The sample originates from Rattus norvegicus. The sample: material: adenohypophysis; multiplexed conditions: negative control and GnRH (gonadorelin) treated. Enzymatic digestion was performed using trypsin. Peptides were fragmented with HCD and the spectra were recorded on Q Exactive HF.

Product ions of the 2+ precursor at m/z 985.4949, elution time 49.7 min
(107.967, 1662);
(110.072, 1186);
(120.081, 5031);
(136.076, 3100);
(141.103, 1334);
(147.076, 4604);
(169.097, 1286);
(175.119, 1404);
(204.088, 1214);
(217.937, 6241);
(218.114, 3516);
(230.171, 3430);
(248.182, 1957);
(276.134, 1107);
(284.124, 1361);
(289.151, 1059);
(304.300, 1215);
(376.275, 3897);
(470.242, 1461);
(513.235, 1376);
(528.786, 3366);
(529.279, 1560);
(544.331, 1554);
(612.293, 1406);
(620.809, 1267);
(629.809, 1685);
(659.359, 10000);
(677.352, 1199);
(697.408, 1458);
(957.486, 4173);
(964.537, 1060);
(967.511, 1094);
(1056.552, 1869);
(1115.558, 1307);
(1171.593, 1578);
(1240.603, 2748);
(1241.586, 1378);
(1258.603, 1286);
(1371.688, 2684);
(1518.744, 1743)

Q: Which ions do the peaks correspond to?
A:
147.076	y1
218.114	y2
289.151	y3
544.331	b3
659.359	b4
957.486	b7
1056.552	b8
1171.593	b9
1258.603	b10
1371.688	b11
1240.603	b10-H2O
1241.586	b10-NH3
513.235	internal-PSNVD
120.081	imm(F)
136.076	imm(Y)
230.171	cleaved tag

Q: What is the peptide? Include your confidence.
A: (+229.16)-SNLDPSNVDSLFYAAQ
ID confidence: confident, 99%

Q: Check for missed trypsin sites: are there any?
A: The peptide contains none.